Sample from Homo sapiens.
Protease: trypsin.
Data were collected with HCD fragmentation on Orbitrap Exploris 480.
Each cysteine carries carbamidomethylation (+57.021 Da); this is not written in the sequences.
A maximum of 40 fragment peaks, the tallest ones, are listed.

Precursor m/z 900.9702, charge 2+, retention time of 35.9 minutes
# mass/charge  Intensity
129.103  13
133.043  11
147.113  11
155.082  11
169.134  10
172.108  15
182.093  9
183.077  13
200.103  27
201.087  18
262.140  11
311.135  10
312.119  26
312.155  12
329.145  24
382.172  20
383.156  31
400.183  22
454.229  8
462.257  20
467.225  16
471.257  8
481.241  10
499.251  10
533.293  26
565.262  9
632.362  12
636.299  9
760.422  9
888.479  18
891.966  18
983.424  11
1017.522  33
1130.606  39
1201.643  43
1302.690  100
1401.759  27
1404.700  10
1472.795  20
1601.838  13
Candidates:
* QAEAVTALEQQVASLDK [99%]
Modifications: none
Chemical formula: C76H129N21O29
Theoretical neutral mass: 1799.9265 Da
Matched intensity: 86%
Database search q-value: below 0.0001
Source protein: Pericentrin (PCNT, O95613)
Location: 1456-1472
Organism: Homo sapiens
Fragment annotation: 129.103 y1-H2O | 147.113 y1 | 172.108 a2 | 182.093 b2-H2O | 183.077 b2-NH3 | 200.103 b2 | 201.087 AE internal | 262.140 y2 | 311.135 b3-H2O | 312.119 b3-NH3 | 329.145 b3 | 382.172 b4-H2O | 383.156 b4-NH3 | 400.183 b4 | 462.257 y4 | 471.257 a5 | 481.241 b5-H2O | 499.251 b5 | 533.293 y5 | 632.362 y6 | 760.422 y7 | 888.479 y8 | 891.966 prec-H2O(2+) | 1017.522 y9 | 1130.606 y10 | 1201.643 y11 | 1302.690 y12 | 1401.759 y13 | 1472.795 y14 | 1601.838 y15